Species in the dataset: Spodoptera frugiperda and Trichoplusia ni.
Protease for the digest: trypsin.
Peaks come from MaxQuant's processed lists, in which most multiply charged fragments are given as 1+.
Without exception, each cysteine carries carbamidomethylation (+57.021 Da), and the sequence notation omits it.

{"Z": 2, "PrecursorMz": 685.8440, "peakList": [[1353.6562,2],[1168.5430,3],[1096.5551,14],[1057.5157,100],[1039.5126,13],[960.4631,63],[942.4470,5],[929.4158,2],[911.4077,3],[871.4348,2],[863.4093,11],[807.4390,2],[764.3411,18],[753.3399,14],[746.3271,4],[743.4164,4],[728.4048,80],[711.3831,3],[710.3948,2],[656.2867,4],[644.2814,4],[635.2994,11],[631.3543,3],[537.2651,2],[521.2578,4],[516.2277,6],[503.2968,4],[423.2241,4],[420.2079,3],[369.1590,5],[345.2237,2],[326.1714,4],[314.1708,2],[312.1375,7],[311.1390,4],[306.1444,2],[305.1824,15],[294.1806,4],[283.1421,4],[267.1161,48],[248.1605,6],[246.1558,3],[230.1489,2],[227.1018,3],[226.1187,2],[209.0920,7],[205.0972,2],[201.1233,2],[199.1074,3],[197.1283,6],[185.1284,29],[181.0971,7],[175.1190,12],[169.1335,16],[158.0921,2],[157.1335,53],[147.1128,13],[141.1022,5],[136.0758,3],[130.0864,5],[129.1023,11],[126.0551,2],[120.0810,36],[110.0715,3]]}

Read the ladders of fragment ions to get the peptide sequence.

Precursor m/z = 685.8440, charge = 2+, neutral mass = 1369.673 Da.

Beginning at water plus a proton (19.018), read the y ions from the C-terminus:
y1 147.1128: +128.0950 = K
y2 248.1605: +101.0477 = T
y3 305.1824: +57.0219 = G
y4 420.2079: +115.0255 = D
y5 521.2578: +101.0499 = T
y6 635.2994: +114.0416 = N
y7 764.3411: +129.0417 = E
y8 863.4093: +99.0682 = V
y9 960.4631: +97.0538 = P
y10 1057.5157: +97.0526 = P
Remainder from the last y ion to MH+: 313.17 = unidentified residues

Beginning at a proton (1.007), read the b ions from the N-terminus:
b2 185.1284: +184.1211 = maybe A + L/I; order not shown
b3 314.1708: +129.0424 = E

Combined: <184.1211>EPPVENTDGTK. These steps give only the mass of each gap.

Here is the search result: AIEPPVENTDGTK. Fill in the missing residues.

AI accounts for the 184.1211 gap (calc. 184.121).
Whole peptide: calculated 1369.673 Da, measured 1369.673.

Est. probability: 99%
Labelled peaks:
mz,ion
1057.52,y10
960.46,y9
157.13,a2
185.13,b2
764.34,y7
169.13,PV-28 internal
305.18,y3
1039.51,y10-18
147.11,y1
863.41,y8
129.10,y1-18
635.30,y6
209.09,EP-18 internal
248.16,y2
197.13,PV internal
942.45,y9-18
130.09,y1-17
746.33,y7-18
521.26,y5
326.17,PVE internal
656.29,PVENTD internal
294.18,PPV internal
423.22,EPPV internal
199.11,EP-28 internal
1168.54,y11-18
420.21,y4
227.10,EP internal
230.15,y2-18
314.17,b3
537.27,PPVEN internal